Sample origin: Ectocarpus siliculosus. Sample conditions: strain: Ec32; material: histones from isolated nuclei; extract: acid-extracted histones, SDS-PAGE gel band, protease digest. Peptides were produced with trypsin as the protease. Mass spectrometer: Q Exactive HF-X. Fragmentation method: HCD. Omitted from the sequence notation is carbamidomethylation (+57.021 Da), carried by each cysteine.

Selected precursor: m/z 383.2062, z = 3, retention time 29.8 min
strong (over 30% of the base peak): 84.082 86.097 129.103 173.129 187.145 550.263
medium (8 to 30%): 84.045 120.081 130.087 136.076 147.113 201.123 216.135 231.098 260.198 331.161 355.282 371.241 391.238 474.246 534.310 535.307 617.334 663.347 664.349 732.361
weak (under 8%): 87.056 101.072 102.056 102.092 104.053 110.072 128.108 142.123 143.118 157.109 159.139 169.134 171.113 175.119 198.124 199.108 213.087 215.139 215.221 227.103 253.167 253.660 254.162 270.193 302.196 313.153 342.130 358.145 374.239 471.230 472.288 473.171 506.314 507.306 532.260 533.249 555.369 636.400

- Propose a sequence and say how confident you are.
  SLSKDPEMLK (prob. 99%)

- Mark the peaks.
  173.129 -> a2, 129.103 -> y1-H2O, 86.097 -> imm(L/I), 84.082 -> imm(K-NH3), 617.334 -> y5, 147.113 -> y1, 130.087 -> y1-NH3, 732.361 -> y6, 331.161 -> internal SKD, 84.045 -> imm(E-H2O), 201.123 -> b2, 474.246 -> y8++, 260.198 -> y2, 391.238 -> y3, 342.130 -> internal DPE, 358.145 -> internal PEM, 102.056 -> imm(E), 313.153 -> internal SKD-H2O, 104.053 -> imm(M), 473.171 -> internal DPEM, 471.230 -> internal PEML

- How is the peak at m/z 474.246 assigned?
  That's y8++ at m/z 474.246, in other words the last 8 residues (SKDPEMLK), charge 2+.

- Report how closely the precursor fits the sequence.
  A theoretical m/z of 383.2058 puts the error at +1.1 ppm.

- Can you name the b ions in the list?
  b2.

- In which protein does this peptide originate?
  NAD(P)-binding domain-containing protein (Esi_0120_0054, D7FIH3), residues 890 to 899.